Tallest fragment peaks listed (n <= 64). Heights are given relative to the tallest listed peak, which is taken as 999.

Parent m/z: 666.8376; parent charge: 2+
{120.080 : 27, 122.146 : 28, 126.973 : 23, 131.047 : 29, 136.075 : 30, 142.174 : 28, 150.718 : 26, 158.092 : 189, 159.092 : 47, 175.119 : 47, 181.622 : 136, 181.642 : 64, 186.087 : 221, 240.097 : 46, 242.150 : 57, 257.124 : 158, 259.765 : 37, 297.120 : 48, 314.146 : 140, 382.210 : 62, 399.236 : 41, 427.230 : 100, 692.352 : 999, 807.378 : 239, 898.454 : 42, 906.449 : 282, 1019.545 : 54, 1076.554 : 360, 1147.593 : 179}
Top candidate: NAAGLVDPAYWR
P(correct): 0.99
Chemical formula: C61H89N17O17
Cleavages seen: 7 of 11
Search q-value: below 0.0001
Observed mass: 1331.661 Da
Peak identities:
m/z 175.119: y1
m/z 692.352: y5
m/z 807.378: y6
m/z 906.449: y7
m/z 1076.554: y9
m/z 1147.593: y10
m/z 186.087: b2
m/z 257.124: b3
m/z 314.146: b4
m/z 427.230: b5
m/z 240.097: b3-NH3
m/z 297.120: b4-NH3
m/z 158.092: a2
m/z 399.236: a5
m/z 242.150: internal AGL
m/z 136.075: imm(Y)
m/z 159.092: imm(W)

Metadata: Sample source (organism): Arabidopsis thaliana. Sample details: genotype: DCS1 overexpression (YFP tag); treatment: immunoprecipitation bait DCS1 (YFP tag). Digested with trypsin. The measurements used Orbitrap Fusion as the mass spectrometer and HCD for fragmentation.